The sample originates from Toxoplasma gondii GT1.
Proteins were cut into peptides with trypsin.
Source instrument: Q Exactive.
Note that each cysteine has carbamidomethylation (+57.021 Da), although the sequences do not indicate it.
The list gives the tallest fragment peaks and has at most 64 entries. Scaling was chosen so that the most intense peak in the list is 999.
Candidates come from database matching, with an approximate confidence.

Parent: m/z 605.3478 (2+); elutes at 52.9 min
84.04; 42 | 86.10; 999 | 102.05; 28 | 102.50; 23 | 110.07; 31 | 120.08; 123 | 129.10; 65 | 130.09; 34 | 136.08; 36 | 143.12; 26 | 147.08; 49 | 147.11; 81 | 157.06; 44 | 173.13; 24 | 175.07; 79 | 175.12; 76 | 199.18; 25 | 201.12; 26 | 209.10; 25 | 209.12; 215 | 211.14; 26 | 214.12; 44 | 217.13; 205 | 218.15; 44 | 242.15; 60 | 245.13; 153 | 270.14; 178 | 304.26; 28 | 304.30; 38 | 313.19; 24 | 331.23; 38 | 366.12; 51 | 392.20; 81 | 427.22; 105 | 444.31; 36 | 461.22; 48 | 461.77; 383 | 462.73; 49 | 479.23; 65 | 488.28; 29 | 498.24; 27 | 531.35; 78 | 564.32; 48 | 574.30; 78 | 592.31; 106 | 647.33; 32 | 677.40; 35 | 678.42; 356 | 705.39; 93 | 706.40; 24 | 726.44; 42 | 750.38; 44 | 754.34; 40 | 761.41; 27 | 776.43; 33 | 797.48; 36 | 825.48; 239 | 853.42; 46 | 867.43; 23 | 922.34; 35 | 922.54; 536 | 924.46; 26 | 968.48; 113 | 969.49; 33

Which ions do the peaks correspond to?
y1 +K: 147.11
y2 +A: 218.15
y3 +L: 331.23
y4 +L: 444.31
y5 +S: 531.35
y6 +F: 678.42
y7 +F: 825.48
y8 +P: 922.54
y8++: 461.77
b2 +SS: 175.07
y1-H2O: 129.10
y1-NH3: 130.09
y2-NH3: 201.12
b2-H2O: 157.06
b3-H2O: 270.14
a2: 147.08
int(LP): 211.14
int(PF-CO): 217.13
int(PF): 245.13
int(PFF): 392.20
int(PFFS): 479.23
int(PFFSL): 592.31
int(PFFSLL): 705.39
imm. L/I: 86.10
imm. F: 120.08

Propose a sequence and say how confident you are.
SSLPFFSLLAK, probability 99%